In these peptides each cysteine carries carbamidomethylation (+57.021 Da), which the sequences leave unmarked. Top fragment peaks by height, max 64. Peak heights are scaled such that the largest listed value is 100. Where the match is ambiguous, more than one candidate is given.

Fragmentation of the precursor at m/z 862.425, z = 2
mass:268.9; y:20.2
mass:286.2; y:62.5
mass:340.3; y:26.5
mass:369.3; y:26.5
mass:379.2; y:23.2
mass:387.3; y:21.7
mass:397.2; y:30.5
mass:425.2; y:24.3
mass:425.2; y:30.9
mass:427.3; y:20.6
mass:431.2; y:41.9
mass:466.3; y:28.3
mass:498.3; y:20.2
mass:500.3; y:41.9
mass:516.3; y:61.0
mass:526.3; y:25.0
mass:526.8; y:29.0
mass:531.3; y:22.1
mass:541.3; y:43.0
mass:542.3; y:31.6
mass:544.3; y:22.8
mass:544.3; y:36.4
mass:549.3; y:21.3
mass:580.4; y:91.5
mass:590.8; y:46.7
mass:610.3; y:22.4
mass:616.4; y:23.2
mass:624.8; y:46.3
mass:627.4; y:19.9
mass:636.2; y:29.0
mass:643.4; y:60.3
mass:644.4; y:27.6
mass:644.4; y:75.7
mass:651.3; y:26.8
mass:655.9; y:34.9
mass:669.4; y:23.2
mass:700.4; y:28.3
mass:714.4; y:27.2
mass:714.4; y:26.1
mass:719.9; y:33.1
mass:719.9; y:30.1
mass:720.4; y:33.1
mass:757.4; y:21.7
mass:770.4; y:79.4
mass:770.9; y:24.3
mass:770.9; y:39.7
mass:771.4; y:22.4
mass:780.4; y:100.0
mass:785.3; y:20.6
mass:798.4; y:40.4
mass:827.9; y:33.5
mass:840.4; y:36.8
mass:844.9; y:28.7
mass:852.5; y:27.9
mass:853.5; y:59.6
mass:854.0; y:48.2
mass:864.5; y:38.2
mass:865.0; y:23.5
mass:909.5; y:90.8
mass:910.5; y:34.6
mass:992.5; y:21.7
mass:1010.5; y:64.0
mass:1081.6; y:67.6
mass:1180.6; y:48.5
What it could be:
1. ALTEEVATEAENYRK [99%]
Formula: C73H118N20O28
Calculated mass: 1722.8424 Da
Bond coverage: 9 of 14
Protein: Helicase SEN1 (SEN1, Q00416)
Precursor neutral mass: 1722.835 Da
Residues whose order the peaks leave open: A1-L2, A10-E11, Y13-K15
Peak labels:
y3: 466.3
y4: 580.4
y6: 780.4
y7: 909.5
y8: 1010.5
y9: 1081.6
y9++: 541.3
y10: 1180.6
y10++: 590.8
y12++: 719.9
y13++: 770.4
b3: 286.2
b5: 544.3
b6: 643.4
b7: 714.4
y8-H2O: 992.5
b4-H2O: 397.2
b5-H2O: 526.3
a4: 387.3
a5: 516.3
precursor-H2O++: 853.5
b6 iso1: 644.4
y7 iso1: 910.5

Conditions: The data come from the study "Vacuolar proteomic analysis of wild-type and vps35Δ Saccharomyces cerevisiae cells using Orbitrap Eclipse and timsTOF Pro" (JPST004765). The material is from Saccharomyces cerevisiae. Conditions of this sample: strain: BY4741; material: isolated vacuoles; genotype: vps35 deletion; time: stationary phase. The digesting enzyme was trypsin. Fragment tolerance: 0.5 m/z.